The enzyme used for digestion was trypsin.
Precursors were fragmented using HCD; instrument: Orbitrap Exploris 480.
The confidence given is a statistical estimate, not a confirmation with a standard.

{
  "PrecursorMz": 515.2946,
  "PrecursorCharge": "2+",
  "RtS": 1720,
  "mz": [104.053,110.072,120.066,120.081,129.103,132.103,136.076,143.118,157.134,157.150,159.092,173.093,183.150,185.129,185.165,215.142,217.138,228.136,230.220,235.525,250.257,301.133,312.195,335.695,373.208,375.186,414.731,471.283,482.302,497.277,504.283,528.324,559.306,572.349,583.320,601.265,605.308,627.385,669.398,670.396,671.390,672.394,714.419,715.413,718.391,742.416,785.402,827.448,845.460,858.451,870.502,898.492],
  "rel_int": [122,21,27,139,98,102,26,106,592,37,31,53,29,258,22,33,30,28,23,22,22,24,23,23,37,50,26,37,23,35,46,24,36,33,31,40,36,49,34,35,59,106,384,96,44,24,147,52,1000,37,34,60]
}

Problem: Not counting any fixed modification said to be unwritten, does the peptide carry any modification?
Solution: No, nothing to report.

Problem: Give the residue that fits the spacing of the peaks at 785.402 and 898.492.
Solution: Here the gap is 113.090, a match for leucine or isoleucine (L/I) with its residue mass of 113.084.

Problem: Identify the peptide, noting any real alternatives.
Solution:
* ALMSRPELL (0.99)

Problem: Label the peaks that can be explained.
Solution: y1 (132.103) | y4 (471.283) | y5 (627.385) | y6 (714.419) | y7 (845.460) | b2 (185.129) | b5 (559.306) | b7 (785.402) | b8 (898.492) | y7-18 (827.448) | a2 (157.134) | int. MSR (375.186) | Imm-M (104.053)

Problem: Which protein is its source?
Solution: ATP-binding cassette domain-containing protein (GFC01_05345, A0A6N7INU1, Desulfofundulus thermobenzoicus), residues 148 to 156 (other genes whose proteins hold it: 1).

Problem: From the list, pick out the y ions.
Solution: y1, y4, y5, y6 and y7.

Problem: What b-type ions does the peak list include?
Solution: b2, b5, b7 and b8.